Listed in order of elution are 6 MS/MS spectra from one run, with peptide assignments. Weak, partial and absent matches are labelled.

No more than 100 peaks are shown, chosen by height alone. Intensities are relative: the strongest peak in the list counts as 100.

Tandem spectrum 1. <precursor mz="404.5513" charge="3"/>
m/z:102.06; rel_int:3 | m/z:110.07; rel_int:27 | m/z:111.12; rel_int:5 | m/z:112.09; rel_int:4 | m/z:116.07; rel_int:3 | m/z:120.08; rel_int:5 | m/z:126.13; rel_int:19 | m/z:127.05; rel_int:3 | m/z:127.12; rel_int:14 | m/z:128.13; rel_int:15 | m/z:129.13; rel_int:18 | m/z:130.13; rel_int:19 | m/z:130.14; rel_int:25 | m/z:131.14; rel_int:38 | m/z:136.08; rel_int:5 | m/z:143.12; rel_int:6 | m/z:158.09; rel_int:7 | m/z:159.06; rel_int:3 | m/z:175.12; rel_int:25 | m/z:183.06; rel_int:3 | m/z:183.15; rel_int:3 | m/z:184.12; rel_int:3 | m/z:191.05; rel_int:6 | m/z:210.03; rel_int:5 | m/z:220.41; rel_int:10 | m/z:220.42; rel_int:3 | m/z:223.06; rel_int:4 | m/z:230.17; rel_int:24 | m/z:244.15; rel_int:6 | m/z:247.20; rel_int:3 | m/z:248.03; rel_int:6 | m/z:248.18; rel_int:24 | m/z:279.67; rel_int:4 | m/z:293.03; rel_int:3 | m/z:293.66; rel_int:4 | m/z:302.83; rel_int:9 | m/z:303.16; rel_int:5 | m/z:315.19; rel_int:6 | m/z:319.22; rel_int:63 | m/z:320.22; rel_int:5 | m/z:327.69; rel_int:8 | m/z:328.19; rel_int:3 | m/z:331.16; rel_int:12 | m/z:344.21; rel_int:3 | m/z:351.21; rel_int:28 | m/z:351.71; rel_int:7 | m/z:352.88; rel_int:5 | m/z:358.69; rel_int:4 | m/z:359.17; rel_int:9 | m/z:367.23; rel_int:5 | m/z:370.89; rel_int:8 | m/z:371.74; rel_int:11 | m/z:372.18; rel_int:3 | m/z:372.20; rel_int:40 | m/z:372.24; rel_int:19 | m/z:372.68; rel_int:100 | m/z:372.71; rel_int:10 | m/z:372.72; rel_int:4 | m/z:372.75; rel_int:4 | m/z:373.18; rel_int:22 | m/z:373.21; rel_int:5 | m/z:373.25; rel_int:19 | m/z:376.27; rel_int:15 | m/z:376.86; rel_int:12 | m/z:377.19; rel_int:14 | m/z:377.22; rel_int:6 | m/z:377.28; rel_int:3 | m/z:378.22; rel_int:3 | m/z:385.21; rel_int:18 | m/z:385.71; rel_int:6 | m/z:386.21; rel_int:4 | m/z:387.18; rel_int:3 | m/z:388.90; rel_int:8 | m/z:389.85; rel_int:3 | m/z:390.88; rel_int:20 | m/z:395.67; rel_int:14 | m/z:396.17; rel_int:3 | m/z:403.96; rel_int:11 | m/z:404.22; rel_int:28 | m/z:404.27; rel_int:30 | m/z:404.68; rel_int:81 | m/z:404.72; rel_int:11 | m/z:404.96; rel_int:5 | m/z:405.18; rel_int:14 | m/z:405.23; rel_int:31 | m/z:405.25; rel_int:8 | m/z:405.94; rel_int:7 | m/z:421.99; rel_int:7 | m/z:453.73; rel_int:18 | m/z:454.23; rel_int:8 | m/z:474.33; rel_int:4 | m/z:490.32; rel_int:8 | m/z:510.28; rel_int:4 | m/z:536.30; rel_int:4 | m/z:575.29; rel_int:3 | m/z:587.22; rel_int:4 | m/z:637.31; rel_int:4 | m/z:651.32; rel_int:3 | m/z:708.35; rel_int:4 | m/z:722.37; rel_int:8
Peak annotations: no ion series assigned
Putative IDs: unknown

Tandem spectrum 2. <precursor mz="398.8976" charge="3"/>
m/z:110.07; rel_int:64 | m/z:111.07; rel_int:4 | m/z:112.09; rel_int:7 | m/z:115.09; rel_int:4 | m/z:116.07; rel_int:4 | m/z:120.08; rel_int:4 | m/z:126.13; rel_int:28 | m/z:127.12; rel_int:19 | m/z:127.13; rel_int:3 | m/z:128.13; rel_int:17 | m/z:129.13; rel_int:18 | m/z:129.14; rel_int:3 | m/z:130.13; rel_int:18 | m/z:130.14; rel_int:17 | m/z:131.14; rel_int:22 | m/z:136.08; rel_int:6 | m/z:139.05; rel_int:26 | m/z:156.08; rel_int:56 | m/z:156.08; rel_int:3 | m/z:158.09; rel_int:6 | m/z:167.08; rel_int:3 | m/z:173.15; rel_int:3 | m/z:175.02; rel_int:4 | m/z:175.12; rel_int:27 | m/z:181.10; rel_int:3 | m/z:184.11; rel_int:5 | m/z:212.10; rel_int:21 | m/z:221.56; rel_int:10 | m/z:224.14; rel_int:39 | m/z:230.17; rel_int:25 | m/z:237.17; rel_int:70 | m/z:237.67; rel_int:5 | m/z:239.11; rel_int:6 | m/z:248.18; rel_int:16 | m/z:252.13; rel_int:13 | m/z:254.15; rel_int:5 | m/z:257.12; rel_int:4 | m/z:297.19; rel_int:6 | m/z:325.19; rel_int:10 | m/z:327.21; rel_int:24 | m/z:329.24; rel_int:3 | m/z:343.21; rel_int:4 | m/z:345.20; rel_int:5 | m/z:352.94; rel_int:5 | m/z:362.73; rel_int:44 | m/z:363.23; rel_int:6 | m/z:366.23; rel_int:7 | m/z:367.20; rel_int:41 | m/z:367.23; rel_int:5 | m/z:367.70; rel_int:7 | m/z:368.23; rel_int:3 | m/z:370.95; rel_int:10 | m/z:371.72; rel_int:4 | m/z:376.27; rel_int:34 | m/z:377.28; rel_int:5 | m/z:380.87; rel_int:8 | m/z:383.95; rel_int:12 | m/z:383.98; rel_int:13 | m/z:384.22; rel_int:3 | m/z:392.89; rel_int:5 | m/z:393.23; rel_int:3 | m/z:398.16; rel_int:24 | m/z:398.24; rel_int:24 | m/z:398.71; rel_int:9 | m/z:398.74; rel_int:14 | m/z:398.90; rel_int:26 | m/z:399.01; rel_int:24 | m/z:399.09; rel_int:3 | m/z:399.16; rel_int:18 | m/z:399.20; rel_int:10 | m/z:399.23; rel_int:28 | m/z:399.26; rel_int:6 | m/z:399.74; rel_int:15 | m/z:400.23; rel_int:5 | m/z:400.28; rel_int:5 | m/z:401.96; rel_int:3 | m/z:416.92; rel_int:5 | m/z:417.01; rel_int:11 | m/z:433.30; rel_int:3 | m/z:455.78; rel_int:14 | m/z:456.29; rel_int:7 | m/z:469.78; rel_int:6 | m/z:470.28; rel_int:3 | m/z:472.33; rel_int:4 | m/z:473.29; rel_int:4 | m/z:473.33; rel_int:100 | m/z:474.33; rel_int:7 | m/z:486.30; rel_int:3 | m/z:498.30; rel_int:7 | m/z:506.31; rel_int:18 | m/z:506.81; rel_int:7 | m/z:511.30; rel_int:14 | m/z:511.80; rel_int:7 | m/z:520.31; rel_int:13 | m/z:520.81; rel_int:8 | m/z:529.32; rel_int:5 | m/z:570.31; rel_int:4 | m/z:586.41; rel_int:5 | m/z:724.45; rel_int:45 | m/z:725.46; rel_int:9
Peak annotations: 110.07 imm H; 111.07 imm H isotope; 112.09 imm R-NH3; 126.13 reporter ion; 127.12 reporter ion; 127.13 reporter ion; 128.13 reporter ion; 129.13 reporter ion; 129.14 reporter ion; 130.13 reporter ion; 130.14 reporter ion; 131.14 reporter ion; 156.08 y1; 230.17 cleaved tag; 239.11 y2-H2O; 257.12 y2; 329.24 b1; 343.21 b4^2; 371.72 b5^2; 392.89 precursor-H2O^3; 393.23 precursor-H2O^3 isotope; 398.90 precursor^3; 469.78 b7^2; 470.28 b7^2 isotope; 511.30 b3-H2O; 520.31 b8^2; 520.81 b8^2 isotope; 529.32 b3
Putative IDs:
1. (tmt)-VAERGPVTH [likely]

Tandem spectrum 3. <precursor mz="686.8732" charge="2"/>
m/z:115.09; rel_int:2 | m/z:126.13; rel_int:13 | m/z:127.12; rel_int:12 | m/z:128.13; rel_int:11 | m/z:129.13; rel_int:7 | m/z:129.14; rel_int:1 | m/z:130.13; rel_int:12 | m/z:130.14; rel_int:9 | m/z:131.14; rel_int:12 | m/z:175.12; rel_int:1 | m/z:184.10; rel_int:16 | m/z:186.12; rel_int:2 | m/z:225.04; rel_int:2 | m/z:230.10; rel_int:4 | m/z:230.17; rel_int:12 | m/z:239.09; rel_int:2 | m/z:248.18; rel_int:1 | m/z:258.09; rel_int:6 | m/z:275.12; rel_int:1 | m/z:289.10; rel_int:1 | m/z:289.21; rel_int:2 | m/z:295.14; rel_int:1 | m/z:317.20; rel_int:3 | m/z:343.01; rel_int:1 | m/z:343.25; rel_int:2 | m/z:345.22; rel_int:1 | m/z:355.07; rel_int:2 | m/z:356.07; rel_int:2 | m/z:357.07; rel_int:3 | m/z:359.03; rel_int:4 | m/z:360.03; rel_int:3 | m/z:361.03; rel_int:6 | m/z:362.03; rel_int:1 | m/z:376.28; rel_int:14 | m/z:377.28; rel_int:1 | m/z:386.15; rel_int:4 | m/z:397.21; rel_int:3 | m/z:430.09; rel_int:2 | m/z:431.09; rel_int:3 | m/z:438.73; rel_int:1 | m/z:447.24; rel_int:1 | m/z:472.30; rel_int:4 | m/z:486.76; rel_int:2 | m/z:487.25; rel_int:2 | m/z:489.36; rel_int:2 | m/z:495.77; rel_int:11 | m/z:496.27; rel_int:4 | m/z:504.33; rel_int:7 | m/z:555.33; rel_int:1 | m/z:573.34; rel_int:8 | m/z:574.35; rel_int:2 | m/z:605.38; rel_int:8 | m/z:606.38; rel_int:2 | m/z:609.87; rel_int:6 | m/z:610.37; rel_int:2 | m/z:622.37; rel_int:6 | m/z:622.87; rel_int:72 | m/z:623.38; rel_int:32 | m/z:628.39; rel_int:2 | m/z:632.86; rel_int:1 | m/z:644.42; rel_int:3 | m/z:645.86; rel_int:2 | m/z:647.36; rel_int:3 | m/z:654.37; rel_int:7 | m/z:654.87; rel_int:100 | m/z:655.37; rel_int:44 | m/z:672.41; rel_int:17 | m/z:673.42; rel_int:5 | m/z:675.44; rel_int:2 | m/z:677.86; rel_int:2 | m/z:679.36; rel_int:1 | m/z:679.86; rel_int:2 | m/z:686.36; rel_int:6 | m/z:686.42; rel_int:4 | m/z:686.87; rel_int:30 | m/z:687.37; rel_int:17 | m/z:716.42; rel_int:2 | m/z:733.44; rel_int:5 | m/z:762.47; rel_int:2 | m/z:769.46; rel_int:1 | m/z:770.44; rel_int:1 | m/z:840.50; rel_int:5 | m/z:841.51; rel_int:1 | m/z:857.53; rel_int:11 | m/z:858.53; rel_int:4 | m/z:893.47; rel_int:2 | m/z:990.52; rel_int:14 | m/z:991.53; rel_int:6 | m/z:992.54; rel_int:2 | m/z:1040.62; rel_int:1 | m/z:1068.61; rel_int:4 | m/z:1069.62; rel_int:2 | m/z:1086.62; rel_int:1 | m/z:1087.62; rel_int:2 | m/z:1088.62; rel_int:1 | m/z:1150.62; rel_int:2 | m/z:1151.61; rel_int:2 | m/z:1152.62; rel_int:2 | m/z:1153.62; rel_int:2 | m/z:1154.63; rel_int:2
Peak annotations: 126.13 reporter ion; 127.12 reporter ion; 128.13 reporter ion; 129.13 reporter ion; 129.14 reporter ion; 130.13 reporter ion; 130.14 reporter ion; 131.14 reporter ion; 230.17 cleaved tag; 289.21 a1; 317.20 b1; 376.28 y1; 377.28 y1 isotope; 489.36 y2; 654.87 precursor-CH4SO^2; 655.37 precursor-CH4SO^2 isotope; 675.44 y3; 677.86 precursor-H2O^2; 686.87 precursor^2; 687.37 precursor^2 isotope; 762.47 y4
Putative IDs:
1. (tmt)-SM(ox)M(ox)SWLK(tmt) [probable]
Molecular formula: C55[13C]8H103N11[15N]2O16S2
Species: Oceanidesulfovibrio marinus
Order taken from the database: none

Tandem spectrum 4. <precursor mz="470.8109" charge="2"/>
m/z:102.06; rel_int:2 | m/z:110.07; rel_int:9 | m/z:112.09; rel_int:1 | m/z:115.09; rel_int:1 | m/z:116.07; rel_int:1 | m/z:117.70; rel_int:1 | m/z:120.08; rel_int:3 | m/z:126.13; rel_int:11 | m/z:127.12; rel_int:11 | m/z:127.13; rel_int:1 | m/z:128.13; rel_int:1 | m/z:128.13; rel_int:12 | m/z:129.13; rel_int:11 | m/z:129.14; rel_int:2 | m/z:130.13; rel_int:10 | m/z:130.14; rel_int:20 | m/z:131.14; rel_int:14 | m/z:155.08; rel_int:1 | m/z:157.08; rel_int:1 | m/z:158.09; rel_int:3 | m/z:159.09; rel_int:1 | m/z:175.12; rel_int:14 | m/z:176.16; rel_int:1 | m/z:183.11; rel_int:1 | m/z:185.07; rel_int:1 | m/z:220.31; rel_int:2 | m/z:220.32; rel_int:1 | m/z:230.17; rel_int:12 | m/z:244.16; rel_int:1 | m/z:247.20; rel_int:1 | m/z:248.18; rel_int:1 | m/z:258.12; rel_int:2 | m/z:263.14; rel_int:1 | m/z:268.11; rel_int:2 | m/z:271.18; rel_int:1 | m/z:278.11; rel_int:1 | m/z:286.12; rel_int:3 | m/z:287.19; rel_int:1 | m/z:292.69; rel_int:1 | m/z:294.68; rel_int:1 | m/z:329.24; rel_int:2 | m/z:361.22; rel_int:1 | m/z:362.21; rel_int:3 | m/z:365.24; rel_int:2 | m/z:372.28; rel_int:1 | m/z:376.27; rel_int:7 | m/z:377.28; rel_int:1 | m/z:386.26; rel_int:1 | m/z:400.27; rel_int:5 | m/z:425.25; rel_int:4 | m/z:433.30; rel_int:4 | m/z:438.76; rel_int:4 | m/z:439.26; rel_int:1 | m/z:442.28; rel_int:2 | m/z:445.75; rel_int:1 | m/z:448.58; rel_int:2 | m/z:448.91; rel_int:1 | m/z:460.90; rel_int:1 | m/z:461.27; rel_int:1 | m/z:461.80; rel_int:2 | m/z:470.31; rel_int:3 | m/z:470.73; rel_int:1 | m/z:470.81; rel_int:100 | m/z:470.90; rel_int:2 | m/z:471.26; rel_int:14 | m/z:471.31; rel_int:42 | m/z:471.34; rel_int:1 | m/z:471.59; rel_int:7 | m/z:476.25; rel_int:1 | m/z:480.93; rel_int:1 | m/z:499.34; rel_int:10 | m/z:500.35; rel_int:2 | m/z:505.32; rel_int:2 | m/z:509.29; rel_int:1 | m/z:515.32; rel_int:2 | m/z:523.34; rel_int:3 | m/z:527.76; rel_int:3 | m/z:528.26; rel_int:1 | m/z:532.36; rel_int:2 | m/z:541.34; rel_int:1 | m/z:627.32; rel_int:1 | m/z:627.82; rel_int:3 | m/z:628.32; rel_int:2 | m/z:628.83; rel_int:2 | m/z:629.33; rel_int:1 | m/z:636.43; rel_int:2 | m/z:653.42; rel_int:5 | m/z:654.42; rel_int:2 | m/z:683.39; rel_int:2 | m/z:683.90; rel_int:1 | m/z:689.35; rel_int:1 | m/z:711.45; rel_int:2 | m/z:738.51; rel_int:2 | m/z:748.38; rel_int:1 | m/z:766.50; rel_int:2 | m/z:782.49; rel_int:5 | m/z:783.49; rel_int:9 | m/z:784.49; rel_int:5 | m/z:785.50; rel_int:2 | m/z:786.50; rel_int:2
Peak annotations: 112.09 imm R-NH3; 126.13 reporter ion; 127.12 reporter ion; 127.13 reporter ion; 128.13 reporter ion; 128.13 reporter ion; 129.13 reporter ion; 129.14 reporter ion; 130.13 reporter ion; 130.14 reporter ion; 131.14 reporter ion; 158.09 y1-NH3; 175.12 y1; 230.17 cleaved tag; 271.18 y5^2; 287.19 b1; 372.28 a2; 400.27 b2; 425.25 y4-NH3; 442.28 y4; 461.80 precursor-H2O^2; 470.81 precursor^2; 471.31 precursor^2 isotope; 499.34 b3; 500.35 b3 isotope; 541.34 y5; 653.42 b5; 654.42 b5 isotope; 738.51 a6; 766.50 b6
Putative IDs:
1. (tmt)-GIVPGLR [likely]

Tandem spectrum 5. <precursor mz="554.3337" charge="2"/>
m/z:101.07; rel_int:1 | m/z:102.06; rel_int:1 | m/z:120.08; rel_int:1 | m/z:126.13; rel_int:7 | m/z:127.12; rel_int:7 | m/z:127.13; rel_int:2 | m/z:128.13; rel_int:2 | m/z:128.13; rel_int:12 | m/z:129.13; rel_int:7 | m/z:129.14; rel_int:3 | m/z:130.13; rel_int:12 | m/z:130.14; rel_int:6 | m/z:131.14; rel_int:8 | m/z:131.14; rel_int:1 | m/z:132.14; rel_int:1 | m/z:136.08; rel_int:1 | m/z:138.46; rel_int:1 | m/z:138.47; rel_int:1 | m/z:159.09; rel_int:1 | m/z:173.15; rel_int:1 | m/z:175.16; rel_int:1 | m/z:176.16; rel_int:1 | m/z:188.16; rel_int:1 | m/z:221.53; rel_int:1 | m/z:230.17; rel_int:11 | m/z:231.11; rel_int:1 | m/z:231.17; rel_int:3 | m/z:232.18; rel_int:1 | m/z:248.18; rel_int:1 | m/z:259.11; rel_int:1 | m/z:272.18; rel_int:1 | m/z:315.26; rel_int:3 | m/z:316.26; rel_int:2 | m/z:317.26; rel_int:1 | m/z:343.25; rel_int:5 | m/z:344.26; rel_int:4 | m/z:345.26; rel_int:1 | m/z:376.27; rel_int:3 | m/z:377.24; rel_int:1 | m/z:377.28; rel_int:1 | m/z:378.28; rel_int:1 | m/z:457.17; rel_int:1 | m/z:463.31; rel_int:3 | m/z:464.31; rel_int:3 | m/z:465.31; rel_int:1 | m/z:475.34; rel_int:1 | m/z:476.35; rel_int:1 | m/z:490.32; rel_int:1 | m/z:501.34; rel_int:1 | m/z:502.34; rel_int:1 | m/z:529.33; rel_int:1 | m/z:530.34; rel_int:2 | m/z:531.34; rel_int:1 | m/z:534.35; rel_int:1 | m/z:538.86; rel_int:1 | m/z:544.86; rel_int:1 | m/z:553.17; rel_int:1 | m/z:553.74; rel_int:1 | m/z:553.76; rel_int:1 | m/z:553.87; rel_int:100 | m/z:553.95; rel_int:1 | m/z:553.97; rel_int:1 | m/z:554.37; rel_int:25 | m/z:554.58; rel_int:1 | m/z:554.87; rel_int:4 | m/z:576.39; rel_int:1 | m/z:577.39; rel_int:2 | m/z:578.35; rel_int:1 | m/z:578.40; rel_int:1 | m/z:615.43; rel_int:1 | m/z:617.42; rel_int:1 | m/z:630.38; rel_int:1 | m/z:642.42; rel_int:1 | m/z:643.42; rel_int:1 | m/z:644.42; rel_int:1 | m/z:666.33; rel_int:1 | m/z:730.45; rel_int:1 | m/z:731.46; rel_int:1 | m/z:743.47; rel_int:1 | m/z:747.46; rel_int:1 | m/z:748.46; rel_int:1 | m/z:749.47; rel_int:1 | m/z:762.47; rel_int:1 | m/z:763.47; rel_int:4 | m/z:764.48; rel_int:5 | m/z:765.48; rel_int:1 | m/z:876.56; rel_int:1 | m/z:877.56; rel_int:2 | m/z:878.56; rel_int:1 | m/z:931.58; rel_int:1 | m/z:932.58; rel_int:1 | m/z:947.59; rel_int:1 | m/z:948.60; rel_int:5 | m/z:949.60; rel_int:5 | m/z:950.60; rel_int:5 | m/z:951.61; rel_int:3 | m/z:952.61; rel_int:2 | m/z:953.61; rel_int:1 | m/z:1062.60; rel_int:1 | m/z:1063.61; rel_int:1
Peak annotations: no ion series assigned
Putative IDs: not identified

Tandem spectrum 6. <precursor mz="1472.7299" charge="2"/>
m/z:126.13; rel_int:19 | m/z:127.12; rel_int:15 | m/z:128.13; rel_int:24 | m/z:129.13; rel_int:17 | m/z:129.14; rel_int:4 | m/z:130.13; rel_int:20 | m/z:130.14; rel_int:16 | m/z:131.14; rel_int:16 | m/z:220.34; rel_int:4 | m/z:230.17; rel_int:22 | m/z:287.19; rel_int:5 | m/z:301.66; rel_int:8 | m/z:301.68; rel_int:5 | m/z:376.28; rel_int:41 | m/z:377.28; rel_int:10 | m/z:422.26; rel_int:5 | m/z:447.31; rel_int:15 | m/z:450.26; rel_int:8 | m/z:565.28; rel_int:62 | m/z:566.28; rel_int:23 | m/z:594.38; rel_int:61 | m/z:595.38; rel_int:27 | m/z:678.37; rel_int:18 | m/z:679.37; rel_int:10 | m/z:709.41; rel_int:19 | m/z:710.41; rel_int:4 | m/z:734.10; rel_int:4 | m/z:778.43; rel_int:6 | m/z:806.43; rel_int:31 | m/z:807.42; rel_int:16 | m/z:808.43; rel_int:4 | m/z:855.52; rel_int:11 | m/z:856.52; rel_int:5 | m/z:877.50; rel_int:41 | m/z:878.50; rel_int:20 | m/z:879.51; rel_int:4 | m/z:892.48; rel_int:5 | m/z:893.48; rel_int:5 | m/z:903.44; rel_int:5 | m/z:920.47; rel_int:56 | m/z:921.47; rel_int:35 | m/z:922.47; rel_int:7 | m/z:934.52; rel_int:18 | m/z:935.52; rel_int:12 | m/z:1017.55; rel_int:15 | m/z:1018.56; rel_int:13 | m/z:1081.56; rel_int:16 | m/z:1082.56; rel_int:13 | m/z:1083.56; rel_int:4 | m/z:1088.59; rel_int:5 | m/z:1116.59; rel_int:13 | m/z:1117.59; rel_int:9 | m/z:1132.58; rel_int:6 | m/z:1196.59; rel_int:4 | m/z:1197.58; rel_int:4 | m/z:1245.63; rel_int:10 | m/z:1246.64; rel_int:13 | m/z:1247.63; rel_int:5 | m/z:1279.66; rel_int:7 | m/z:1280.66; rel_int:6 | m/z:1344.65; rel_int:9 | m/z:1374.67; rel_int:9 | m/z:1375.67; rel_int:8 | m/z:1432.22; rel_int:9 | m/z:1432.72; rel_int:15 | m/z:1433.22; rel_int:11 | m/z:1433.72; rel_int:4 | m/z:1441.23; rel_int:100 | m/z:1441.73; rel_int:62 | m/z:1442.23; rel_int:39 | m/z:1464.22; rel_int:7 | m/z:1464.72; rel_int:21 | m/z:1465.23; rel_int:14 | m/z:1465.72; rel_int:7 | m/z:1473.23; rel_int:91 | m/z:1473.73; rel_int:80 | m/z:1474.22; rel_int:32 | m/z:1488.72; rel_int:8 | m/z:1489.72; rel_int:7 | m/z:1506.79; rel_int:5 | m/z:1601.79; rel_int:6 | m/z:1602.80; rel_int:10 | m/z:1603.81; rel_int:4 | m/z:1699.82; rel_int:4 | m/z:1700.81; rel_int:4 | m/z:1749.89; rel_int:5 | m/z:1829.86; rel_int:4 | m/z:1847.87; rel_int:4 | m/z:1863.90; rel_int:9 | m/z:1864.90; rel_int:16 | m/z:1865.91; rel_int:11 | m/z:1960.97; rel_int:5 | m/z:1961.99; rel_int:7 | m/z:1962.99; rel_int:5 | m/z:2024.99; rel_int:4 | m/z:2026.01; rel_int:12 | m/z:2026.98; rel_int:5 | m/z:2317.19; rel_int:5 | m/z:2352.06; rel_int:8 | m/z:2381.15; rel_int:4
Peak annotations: 126.13 reporter ion; 127.12 reporter ion; 128.13 reporter ion; 129.13 reporter ion; 129.14 reporter ion; 130.13 reporter ion; 130.14 reporter ion; 131.14 reporter ion; 230.17 cleaved tag; 287.19 b1; 376.28 y1; 377.28 y1 isotope; 422.26 a2; 447.31 y2; 450.26 b2; 565.28 b3; 566.28 b3 isotope; 594.38 y3; 595.38 y3 isotope; 678.37 b4; 679.37 b4 isotope; 709.41 y4; 710.41 y4 isotope; 778.43 a5; 806.43 b5; 807.42 b5 isotope; 808.43 b5 2nd isotope; 877.50 y6; 878.50 y6 isotope; 879.51 y6 2nd isotope; 892.48 a6; 893.48 a6 isotope; 903.44 b6-NH3; 920.47 b6; 921.47 b6 isotope; 922.47 b6 2nd isotope; 934.52 y7; 935.52 y7 isotope; 1017.55 y8-CH4SO; 1018.56 y8-CH4SO isotope; 1081.56 y8; 1082.56 y8 isotope; 1083.56 y8 2nd isotope; 1088.59 a8; 1116.59 b8; 1117.59 b8 isotope; 1132.58 y9-CH4SO; 1196.59 y9; 1197.58 y9 isotope; 1245.63 b9; 1246.64 b9 isotope; 1279.66 y10-CH4SO; 1280.66 y10-CH4SO isotope; 1374.67 b10; 1375.67 b10 isotope; 1464.22 precursor-NH3^2; 1464.72 precursor-NH3^2 isotope; 1465.23 precursor-NH3^2 2nd isotope; 1465.72 precursor-NH3^2 3rd isotope; 1488.72 b11; 1489.72 b11 isotope; 1506.79 y12-CH4SO; 1601.79 b12; 1602.80 b12 isotope; 1603.81 b12 2nd isotope; 1699.82 y13; 1700.81 y13 isotope; 1863.90 b14; 1864.90 b14 isotope; 1865.91 b14 2nd isotope; 2024.99 y16
Putative IDs:
1. (tmt)-GYDLQNPVEENIFDM(ox)GPADFAK(tmt) [confident]
Molecular formula: C126[13C]8H200N28[15N]2O42S
Order taken from the database: P7-V8, P17-A18

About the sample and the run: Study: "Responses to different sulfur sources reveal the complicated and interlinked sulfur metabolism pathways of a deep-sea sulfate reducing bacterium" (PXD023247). Derived from Oceanidesulfovibrio marinus. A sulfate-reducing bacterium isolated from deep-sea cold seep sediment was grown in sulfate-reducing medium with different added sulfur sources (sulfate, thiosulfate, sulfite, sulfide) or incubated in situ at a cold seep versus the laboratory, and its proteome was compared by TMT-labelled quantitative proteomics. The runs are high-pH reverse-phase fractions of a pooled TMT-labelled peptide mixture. Sample conditions: run type: fraction series; strain: CS1; material: cells. Digestion of the proteins employed trypsin. MS/MS on Q Exactive Plus, fragmentation by HCD.